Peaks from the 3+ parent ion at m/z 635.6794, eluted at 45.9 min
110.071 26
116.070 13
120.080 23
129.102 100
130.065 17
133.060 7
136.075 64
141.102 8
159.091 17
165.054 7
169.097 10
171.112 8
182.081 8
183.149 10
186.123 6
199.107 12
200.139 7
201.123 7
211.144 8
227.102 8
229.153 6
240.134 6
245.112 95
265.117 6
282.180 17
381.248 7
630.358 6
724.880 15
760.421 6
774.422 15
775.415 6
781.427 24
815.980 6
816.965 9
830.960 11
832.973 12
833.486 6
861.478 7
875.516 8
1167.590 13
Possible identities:
  LPALVMSKGHRIEEVPE, 90%
Elemental formula: C84H141N23O25S
Calculated mass: 1904.0190 Da
Mass error: -1.4 ppm
Matched intensity: 32%
Cleavages seen: 4 of 16
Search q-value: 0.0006
Stretches of unproven order: L1-P2, L4-E14, P16-E17
What each peak is:
110.071,imm. H
183.149,a2
211.144,b2
227.102,y2-H2O
245.112,y2
282.180,b3
381.248,internal PALV
781.427,b14++
830.960,b15++

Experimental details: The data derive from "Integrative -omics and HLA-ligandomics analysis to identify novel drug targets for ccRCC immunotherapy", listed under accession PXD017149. The sample originates from Homo sapiens. Recorded for this sample: material: tumor tissue; clinical group: clear cell renal cell carcinoma; extract: HLA class II peptides (Tü39 and L243 immunoprecipitation). Protease digestion: not performed. Mass spectrometer: LTQ Orbitrap. Fragmentation method: HCD.